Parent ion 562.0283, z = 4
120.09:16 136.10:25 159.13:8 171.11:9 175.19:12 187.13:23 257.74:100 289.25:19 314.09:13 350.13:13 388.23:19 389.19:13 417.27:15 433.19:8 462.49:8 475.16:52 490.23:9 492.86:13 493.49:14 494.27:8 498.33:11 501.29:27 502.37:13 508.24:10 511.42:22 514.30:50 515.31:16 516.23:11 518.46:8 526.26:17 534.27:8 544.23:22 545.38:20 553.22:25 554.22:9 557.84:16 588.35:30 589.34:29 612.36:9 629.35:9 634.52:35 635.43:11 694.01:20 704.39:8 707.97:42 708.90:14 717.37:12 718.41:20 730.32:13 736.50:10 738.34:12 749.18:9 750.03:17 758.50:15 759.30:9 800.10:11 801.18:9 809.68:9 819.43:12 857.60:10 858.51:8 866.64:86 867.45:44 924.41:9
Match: NPDRELRPWCFTTDPNKR
ID confidence: 98%
Other candidates: -
Mods: none | Chemical formula: C97H149N31O29S | Monoisotopic mass: 2244.0858 Da | Error: -0.8 ppm | Bond coverage: 7 of 17 | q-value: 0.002 | Protein match: Plasminogen (PLG, P00747) | Residues: 236-253 | Protein's organism: Homo sapiens | Stretches of unproven order: N1-E5, L6-F11, N16-K17
Matched peaks:
175.19,y1 +R
417.27,y3 +NK
514.30,y4 +P
257.74,y4++
629.35,y5 +D
730.32,y6 +T
612.36,b5
707.97,b11++
758.50,b12++ +T
866.64,b14++ +TD
634.52,y10++ or b10++
557.84,precursor-H2O++++
120.09,imm(F)
159.13,imm(W)
515.31,y4 isotope

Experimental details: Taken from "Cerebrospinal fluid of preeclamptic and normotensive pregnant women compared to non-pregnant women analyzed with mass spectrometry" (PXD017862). Sample organism: Homo sapiens. The sample: material: cerebrospinal fluid; clinical group: non-pregnant. Protein cleavage by trypsin. Instrument = Orbitrap Fusion Lumos; fragmentation = HCD. Low-resolution MS/MS; allow 0.5 m/z on fragment masses.